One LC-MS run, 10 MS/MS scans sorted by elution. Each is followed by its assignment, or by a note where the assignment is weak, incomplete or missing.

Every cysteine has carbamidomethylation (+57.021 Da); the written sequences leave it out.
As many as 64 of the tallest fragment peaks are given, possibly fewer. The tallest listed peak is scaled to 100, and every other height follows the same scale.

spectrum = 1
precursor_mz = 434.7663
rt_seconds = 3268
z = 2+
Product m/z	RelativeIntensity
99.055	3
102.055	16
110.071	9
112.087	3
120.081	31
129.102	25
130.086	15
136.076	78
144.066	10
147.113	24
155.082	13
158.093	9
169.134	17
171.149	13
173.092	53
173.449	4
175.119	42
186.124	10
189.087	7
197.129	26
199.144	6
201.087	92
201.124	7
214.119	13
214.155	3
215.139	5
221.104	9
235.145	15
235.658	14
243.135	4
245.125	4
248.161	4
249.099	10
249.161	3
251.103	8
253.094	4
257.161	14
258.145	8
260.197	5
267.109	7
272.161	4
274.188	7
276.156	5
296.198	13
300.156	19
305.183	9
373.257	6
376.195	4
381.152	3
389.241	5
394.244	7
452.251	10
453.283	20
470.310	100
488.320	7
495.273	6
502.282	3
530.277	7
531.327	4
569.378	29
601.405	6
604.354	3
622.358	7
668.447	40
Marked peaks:
y1 +R	175.119
y2 +V	274.188
y3 +V	373.257
y4 +P	470.310
y4^2	235.658
y5 +V	569.378
y6 +V	668.447
b2 +AE	201.087
b3 +V	300.156
y1-NH3	158.093
y2-NH3	257.161
y4-NH3	453.283
a2	173.092
a3	272.161
int(VP-CO)	169.134
int(VV-CO)	171.149
int(VP)	197.129
int(VV)	199.144
int(VVP)	296.198
immonium E	102.055
immonium R-NH3	112.087
Proposed sequence: AEVVPVVR (0.99)
Mods: none
Error: +0.3 ppm
Intensity explained: 56%
Backbone bonds with an ion: 6 of 7
Organism: Fusobacterium nucleatum
Measured neutral mass: 867.518 Da

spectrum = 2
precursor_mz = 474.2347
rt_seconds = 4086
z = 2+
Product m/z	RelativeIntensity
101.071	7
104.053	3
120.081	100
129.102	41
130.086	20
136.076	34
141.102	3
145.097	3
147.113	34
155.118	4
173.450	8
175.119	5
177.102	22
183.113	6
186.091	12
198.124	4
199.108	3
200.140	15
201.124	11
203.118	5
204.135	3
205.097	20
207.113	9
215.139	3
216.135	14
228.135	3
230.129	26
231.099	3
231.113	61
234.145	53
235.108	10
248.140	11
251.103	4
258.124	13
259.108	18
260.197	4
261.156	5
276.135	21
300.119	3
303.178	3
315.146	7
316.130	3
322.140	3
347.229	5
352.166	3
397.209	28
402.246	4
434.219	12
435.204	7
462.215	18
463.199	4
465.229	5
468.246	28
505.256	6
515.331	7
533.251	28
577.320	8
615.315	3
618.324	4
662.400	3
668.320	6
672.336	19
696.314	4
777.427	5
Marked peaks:
y1 +K	147.113
y2 +S	234.145
y3 +Y	397.209
y4 +A	468.246
y5 +F	615.315
y6 +G	672.336
b2 +QF	276.135
y1-H2O	129.102
y1-NH3	130.086
y2-H2O	216.135
b2-H2O	258.124
b2-NH3	259.108
b3-H2O	315.146
b3-NH3	316.130
b4-H2O	462.215
b4-NH3	463.199
b5-H2O	533.251
b6-H2O	696.314
a1	101.071
a2	248.140
parent-H2O^2	465.229
int(FG-CO)	177.102
int(FG)	205.097
int(AY-CO)	207.113
int(AY)	235.108
int(YS)	251.103
int(AYS)	322.140
int(FGF)	352.166
immonium F	120.081
immonium Y	136.076
Proposed sequence: QFGFAYSK (0.99)
Mods: none
Error: -0.0 ppm
Intensity explained: 69%
Backbone bonds with an ion: 6 of 7
Organism: Fusobacterium nucleatum
Measured neutral mass: 946.455 Da

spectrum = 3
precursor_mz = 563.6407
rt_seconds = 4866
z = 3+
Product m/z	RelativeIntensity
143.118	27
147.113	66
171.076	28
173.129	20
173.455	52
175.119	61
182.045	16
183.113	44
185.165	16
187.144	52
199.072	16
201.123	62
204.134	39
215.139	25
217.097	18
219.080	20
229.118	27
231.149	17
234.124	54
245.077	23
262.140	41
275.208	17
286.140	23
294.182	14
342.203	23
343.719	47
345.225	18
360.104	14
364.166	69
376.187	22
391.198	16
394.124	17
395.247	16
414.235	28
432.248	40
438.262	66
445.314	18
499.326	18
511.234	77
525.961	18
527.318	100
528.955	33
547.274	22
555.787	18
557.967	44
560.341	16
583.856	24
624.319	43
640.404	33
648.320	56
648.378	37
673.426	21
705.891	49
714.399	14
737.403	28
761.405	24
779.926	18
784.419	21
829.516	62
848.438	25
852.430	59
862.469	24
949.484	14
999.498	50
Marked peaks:
y1 +R	175.119
y5^2	343.719
y10^3	438.262
y11^2 +D	714.399
y6-NH3	784.419
y8-NH3^2	527.318
y9-NH3^2	583.856
y10-NH3^2	648.378
y11-NH3^2	705.891
a2	234.124
parent-NH3^3	557.967
Proposed sequence: NFDEIIRDREIIR (0.90)
Mods: none
Error: -0.2 ppm
Intensity explained: 24%
Backbone bonds with an ion: 4 of 12
Organism: Fusobacterium nucleatum
Measured neutral mass: 1687.900 Da

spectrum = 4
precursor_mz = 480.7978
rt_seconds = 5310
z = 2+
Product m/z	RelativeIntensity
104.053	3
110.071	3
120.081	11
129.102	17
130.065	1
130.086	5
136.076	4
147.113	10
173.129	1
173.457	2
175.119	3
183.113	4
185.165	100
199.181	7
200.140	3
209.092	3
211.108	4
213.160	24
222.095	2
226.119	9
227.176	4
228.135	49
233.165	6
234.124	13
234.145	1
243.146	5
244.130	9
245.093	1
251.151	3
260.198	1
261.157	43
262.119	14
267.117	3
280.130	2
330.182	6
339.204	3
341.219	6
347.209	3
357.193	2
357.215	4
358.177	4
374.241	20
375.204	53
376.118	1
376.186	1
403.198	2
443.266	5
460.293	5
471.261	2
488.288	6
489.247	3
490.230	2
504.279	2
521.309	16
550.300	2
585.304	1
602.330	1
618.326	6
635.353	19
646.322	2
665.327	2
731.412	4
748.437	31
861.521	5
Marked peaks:
y1 +K	147.113
y2 +N	261.157
y3 +L	374.241
y4 +F	521.309
y5 +N	635.353
y6 +I	748.437
y7 +I	861.521
b2 +VI	213.160
y1-H2O	129.102
y1-NH3	130.086
y2-H2O	243.146
y2-NH3	244.130
y3-NH3	357.215
y4-NH3	504.279
y5-NH3	618.326
y6-NH3	731.412
a2	185.165
int(II-CO)	199.181
int(IN-CO)	200.140
int(II)	227.176
int(IN)	228.135
int(NF-CO)	234.124
int(NF)	262.119
int(IIN)	341.219
int(INF)	375.204
int(IINF)	488.288
int(NFLN)	489.247
immonium F	120.081
Proposed sequence: VIINFLNK (0.99)
Mods: none
Error: +0.7 ppm
Intensity explained: 83%
Backbone bonds with an ion: 7 of 7
Organism: Fusobacterium nucleatum
Measured neutral mass: 959.581 Da

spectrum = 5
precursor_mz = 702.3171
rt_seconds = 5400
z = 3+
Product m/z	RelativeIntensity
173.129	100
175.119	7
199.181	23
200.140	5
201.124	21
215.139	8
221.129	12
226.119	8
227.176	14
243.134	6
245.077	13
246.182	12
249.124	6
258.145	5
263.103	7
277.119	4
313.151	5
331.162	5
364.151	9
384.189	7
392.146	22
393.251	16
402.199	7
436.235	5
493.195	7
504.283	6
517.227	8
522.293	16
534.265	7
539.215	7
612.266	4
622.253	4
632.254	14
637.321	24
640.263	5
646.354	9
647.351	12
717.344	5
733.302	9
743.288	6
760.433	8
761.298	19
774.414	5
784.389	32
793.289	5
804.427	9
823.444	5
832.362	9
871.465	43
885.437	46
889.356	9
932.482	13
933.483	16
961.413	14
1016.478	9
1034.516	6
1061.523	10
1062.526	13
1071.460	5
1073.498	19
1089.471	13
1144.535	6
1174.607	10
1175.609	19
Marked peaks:
y2 +VK	246.182
y3 +F	393.251
y4 +E	522.293
y5 +D	637.321
y6 +F	784.389
y7 +T	885.437
y8 +M	1016.478
y9 +G	1073.498
y10 +A	1144.535
b2 +SI	201.124
b7	717.344
b9 +DE	961.413
b11 +AG	1089.471
y4-H2O	504.283
y6-NH3^2	384.189
b11-H2O	1071.460
a2	173.129
int(KA)	200.140
int(TF-CO)	221.129
int(DE)	245.077
int(TF)	249.124
int(FD)	263.103
int(EF)	277.119
int(SDK-H2O)	313.151
int(SDK)	331.162
int(TFD)	364.151
int(FDE)	392.146
int(SDKA)	402.199
int(TFDE)	493.195
int(FDEF)	539.215
Proposed sequence: SISDKADDEAGMTFDEFVK (0.99)
Mods: none
Error: -0.6 ppm
Intensity explained: 57%
Backbone bonds with an ion: 11 of 18
Organism: Fusobacterium nucleatum
Measured neutral mass: 2103.929 Da

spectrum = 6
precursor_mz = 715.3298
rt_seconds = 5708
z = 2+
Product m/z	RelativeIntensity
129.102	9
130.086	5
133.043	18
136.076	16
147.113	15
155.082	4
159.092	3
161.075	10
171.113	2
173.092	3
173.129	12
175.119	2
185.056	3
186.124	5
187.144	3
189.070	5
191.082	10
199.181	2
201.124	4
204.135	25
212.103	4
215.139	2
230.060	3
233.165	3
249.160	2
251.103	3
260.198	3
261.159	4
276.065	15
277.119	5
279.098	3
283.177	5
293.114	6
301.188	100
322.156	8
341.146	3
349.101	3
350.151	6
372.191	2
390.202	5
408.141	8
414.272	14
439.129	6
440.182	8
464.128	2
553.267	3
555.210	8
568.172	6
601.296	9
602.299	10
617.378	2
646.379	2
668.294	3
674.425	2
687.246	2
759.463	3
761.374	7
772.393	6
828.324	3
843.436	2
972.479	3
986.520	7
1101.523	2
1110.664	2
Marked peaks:
y1 +K	147.113
y2 +G	204.135
y3 +P	301.188
y4 +I	414.272
y6 +FI	674.425
b2 +GM	189.070
b3 +C	349.101
b4 +D	464.128
y1-H2O	129.102
y1-NH3	130.086
y2-H2O	186.124
y3-H2O	283.177
a2	161.075
int(PG)	155.082
int(FI-CO)	233.165
int(DY-CO)	251.103
int(FI)	261.159
int(CD)	276.065
int(EF)	277.119
int(DY)	279.098
int(YE)	293.114
int(EFI-H2O)	372.191
int(EFI)	390.202
int(DYE)	408.141
int(CDY)	439.129
int(YEF)	440.182
int(YEFI)	553.267
int(DYEF)	555.210
int(CDYE)	568.172
immonium C(cam)	133.043
immonium Y	136.076
Proposed sequence: GMCDYEFIIPGK (0.99)
Mods: only the fixed ones
Error: +2.3 ppm
Intensity explained: 70%
Backbone bonds with an ion: 8 of 11
Organism: Fusobacterium nucleatum
Measured neutral mass: 1428.645 Da

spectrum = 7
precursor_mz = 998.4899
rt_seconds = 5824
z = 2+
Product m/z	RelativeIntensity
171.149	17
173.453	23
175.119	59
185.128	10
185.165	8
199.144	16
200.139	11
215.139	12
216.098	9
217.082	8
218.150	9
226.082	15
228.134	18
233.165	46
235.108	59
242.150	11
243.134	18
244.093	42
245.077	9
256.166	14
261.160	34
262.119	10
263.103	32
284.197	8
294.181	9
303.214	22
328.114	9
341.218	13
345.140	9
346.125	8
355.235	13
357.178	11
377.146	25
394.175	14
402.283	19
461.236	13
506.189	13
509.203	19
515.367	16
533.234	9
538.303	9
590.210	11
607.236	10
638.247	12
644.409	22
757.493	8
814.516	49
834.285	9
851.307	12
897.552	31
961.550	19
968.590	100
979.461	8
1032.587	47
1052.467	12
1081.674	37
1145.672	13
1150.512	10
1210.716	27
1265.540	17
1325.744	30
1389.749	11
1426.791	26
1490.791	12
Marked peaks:
y1 +R	175.119
y2 +K	303.214
y3 +V	402.283
y4 +I	515.367
y5 +E	644.409
y6 +I	757.493
y7 +G	814.516
y8 +M(+15.99)	961.550
y9 +A	1032.587
y10 +I	1145.672
y12 +DE	1389.749
y13 +T	1490.791
b2 +DF	263.103
b3 +N	377.146
b4 +E	506.189
b5 +T	607.236
b7 +DE	851.307
y8-CH4SO	897.552
y9-CH4SO	968.590
y10-CH4SO	1081.674
y11-CH4SO	1210.716
y12-CH4SO	1325.744
y13-CH4SO	1426.791
b5-NH3	590.210
b7-NH3	834.285
a2	235.108
int(ETD-H2O)	328.114
int(NET)	345.140
int(ETD)	346.125
Proposed sequence: DFNETDEIAM(+15.99)GIEIVKR (0.99)
Mods: oxidation on M10
Error: +1.7 ppm
Intensity explained: 59%
Backbone bonds with an ion: 14 of 16
Organism: Fusobacterium nucleatum
Measured neutral mass: 1994.965 Da

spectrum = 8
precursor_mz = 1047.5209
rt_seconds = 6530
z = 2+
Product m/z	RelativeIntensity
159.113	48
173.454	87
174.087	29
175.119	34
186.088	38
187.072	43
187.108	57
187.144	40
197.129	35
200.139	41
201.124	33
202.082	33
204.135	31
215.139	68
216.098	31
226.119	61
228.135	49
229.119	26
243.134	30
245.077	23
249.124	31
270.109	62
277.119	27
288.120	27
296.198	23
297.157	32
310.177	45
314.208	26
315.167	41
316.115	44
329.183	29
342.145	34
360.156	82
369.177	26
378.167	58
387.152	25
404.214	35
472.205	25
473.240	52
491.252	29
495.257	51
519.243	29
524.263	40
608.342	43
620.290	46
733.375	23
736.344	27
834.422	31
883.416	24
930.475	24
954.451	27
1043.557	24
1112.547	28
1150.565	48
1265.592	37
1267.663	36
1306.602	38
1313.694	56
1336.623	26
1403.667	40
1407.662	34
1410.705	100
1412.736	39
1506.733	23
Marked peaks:
y2 +YK	310.177
y4 +GQ	495.257
y5 +L	608.342
b2 +SV	187.108
y7-NH3	883.416
a2	159.113
Proposed sequence: SVLTNLGSFGAM(+15.99)YELGQYK (0.60)
Measured neutral mass: 2093.027 Da

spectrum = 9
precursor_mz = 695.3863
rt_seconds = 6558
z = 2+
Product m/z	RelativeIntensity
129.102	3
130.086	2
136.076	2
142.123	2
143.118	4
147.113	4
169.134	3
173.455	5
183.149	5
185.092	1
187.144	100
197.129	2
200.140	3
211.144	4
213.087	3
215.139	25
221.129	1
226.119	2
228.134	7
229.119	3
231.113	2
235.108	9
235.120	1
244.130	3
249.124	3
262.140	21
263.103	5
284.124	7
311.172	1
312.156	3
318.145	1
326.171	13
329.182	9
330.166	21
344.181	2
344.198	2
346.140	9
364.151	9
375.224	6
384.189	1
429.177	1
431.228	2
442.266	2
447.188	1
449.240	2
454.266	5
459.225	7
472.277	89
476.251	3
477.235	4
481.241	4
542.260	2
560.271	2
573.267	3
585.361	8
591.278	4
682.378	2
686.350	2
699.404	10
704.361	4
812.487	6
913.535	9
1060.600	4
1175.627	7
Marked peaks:
y1 +K	147.113
y2 +D	262.140
y3 +L	375.224
y4 +P	472.277
y5 +I	585.361
y6 +N	699.404
y7 +I	812.487
y8 +T	913.535
y9 +F	1060.600
y10 +D	1175.627
b2 +TL	215.139
b3 +D	330.166
b4 +F	477.235
y1-H2O	129.102
y1-NH3	130.086
y2-H2O	244.130
y4-H2O	454.266
y6-NH3	682.378
b2-H2O	197.129
b3-H2O	312.156
b4-H2O	459.225
b5-H2O	560.271
a2	187.144
a4	449.240
int(IP-CO)	183.149
int(IN-CO)	200.140
int(IP)	211.144
int(FT-CO)	221.129
int(IN)	228.134
int(LD)	229.119
int(FT-H2O)	231.113
int(DF-CO)	235.108
int(FT)	249.124
int(DF)	263.103
int(TIN-H2O)	311.172
int(PLD)	326.171
int(TIN)	329.182
int(DFT-H2O)	346.140
int(DFT)	364.151
int(TINI)	442.266
int(FTIN)	476.251
Proposed sequence: TLDFTINIPLDK (0.99)
Mods: none
Error: +2.1 ppm
Intensity explained: 88%
Backbone bonds with an ion: 10 of 11
Organism: Fusobacterium nucleatum
Measured neutral mass: 1388.758 Da

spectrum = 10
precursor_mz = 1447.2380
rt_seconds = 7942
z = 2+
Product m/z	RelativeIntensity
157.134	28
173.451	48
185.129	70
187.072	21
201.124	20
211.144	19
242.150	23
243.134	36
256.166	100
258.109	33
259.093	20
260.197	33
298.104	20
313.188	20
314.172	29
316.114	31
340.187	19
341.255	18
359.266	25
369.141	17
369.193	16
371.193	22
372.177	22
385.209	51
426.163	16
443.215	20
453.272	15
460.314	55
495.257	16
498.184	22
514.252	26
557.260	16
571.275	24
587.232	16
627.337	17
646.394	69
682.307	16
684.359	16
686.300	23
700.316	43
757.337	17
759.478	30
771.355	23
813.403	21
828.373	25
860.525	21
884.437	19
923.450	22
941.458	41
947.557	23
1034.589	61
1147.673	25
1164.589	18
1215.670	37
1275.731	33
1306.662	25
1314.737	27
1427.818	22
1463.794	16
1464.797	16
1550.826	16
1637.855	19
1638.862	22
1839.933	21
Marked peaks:
y2 +LK	260.197
y3 +V	359.266
y4 +T	460.314
y5 +W	646.394
y6 +L	759.478
y7 +T	860.525
y8 +S	947.557
y9 +S	1034.589
y10 +I	1147.673
y12 +GA	1275.731
y14 +GM	1463.794
y15 +S	1550.826
y16 +S	1637.855
y18 +AM	1839.933
b2 +IA	185.129
b3 +A	256.166
b6 +LEE	627.337
b7 +G	684.359
b8 +E	813.403
b9 +A	884.437
b10 +G	941.458
y3-H2O	341.255
b10-H2O	923.450
a2	157.134
int(EG)	187.072
int(IS)	201.124
int(AGI)	242.150
int(LE)	243.134
int(GEA)	258.109
int(EE)	259.093
int(EEG-H2O)	298.104
int(AGIA)	313.188
int(ALE)	314.172
int(EEG)	316.114
int(EAGI)	371.193
int(LEE)	372.177
int(AALE)	385.209
int(ALEE)	443.215
y14 isotope	1464.797
y16 isotope	1638.862
Proposed sequence: IAALEEGEAGIAMSSGMGAISSTLWTVLK (0.99)
Mods: none
Error: +0.1 ppm
Intensity explained: 69%
Backbone bonds with an ion: 21 of 28
Organism: Fusobacterium nucleatum
Measured neutral mass: 2892.461 Da

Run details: Source species: Fusobacterium nucleatum subsp. nucleatum ATCC 23726. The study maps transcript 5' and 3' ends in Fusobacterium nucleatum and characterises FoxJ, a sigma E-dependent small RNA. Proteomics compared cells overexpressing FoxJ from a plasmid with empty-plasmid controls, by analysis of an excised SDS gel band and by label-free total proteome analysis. Gel band excision with in-gel trypsin digestion, or reduction/alkylation, acetone precipitation, Lys-C/trypsin digestion of total protein; nanoLC-MS/MS on Orbitrap Fusion ETD with EASY-nLC 1000; MaxQuant label-free quantification. Recorded for this sample: strain: ATCC 23726; material: cells; genome: NZ_CP028109.1. Protein cleavage by trypsin. Acquired on Orbitrap Fusion with HCD.